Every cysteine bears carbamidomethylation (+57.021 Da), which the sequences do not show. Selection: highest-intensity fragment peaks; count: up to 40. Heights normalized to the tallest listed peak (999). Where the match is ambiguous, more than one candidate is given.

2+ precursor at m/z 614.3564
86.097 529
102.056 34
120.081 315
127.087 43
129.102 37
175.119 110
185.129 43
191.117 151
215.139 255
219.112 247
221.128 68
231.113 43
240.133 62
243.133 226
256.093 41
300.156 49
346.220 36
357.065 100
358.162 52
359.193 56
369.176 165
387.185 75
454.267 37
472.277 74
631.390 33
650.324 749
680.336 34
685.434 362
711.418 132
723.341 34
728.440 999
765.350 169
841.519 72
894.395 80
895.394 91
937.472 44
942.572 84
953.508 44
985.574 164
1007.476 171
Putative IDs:
#1 KEELVAASPRK | 60%
#2 another sequence or form | 40%
Assigned peaks: y7 (728.440) | immonium L/I (86.097) | b3-18 (369.176) | y7-17 (711.418) | b3 (387.185) | y8 (841.519) | b2-18 (240.133) | a3 (359.193) | y1-18 (129.102) | immonium E (102.056)

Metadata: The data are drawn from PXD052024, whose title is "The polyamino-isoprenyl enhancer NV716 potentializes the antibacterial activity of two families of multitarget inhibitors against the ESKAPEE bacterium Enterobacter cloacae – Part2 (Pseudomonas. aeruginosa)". The sample is from Pseudomonas aeruginosa BWHPSA046. Experimental condition: strain: PAO1; material: total cell lysate; extract: streptavidin enrichment of desthiobiotin-clicked proteins. Enzymatic digestion was performed using trypsin. The experiment used Q Exactive Plus as its mass spectrometer. Fragments with a clear isotope pattern were recalculated as singly charged ions.